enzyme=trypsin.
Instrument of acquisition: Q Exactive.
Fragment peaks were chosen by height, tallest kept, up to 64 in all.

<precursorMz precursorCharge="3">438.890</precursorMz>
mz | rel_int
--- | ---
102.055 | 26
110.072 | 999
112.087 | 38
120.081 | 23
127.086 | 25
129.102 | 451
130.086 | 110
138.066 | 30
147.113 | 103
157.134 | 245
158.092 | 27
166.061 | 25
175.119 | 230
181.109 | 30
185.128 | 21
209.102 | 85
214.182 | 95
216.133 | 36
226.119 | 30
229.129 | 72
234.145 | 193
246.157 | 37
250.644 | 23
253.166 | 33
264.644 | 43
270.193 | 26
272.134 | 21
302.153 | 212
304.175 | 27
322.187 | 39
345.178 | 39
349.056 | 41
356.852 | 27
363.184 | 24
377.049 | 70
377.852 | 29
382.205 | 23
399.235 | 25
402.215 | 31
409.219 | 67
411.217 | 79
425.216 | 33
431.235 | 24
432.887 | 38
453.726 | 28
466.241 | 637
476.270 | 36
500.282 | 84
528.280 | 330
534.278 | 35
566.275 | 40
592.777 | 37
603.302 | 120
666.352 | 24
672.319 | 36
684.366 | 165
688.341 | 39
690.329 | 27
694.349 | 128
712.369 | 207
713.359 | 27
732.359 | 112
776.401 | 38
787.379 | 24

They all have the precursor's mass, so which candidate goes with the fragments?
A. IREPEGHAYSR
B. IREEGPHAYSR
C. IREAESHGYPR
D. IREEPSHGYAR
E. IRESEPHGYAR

Answer D: IREEPSHGYAR. b and y ions matched to peaks: 5 for A, 7 for B, 3 for C, 15 for D and 11 for E.

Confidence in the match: high
Fragment assignments: 175.119 = y1, 246.157 = y2, 409.219 = y3, 466.241 = y4, 603.302 = y5, 302.153 = y5^2+, 690.329 = y6, 787.379 = y7, 270.193 = b2, 399.235 = b3, 528.280 = b4, 264.644 = b4^2+, 712.369 = b6, 425.216 = b7^2+, 453.726 = b8^2+, 158.092 = y1-NH3, 229.129 = y2-NH3, 672.319 = y6-H2O, 592.777 = y10-NH3^2+, 253.166 = b2-NH3, 127.086 = b2-NH3^2+, 382.205 = b3-NH3, 694.349 = b6-H2O, 500.282 = a4, 684.366 = a6, 432.887 = precursor-H2O^3+, 102.055 = imm. E, 110.072 = imm. H, 112.087 = imm. R-NH3